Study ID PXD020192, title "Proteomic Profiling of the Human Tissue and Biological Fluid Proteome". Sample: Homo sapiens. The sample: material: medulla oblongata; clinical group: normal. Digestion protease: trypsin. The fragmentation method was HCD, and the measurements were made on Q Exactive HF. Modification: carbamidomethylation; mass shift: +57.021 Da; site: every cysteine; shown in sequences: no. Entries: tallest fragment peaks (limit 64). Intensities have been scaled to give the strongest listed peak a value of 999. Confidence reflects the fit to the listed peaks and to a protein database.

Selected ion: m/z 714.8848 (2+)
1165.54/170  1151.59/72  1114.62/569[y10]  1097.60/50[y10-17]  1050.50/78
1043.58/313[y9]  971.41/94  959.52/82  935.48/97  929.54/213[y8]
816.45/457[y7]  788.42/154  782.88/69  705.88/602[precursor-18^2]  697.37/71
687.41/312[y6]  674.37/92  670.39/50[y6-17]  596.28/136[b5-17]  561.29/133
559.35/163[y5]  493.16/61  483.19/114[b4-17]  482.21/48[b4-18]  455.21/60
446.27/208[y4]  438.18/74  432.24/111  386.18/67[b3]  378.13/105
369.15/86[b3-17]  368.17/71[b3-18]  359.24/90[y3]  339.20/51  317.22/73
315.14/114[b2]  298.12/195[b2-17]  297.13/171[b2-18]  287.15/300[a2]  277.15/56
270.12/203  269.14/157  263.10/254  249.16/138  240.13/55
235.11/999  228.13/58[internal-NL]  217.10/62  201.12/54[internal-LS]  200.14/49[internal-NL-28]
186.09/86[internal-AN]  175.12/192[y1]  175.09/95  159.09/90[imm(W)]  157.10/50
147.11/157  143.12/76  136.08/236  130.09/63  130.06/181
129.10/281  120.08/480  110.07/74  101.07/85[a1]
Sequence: QWANLEQLSAIR [very high]
Mods: none
Chemical formula: C63H101N19O19
Explained intensity: 48%
Cleavages seen: 9 of 11
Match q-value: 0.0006
Species: Homo sapiens
Specificity: one end was not made by the enzyme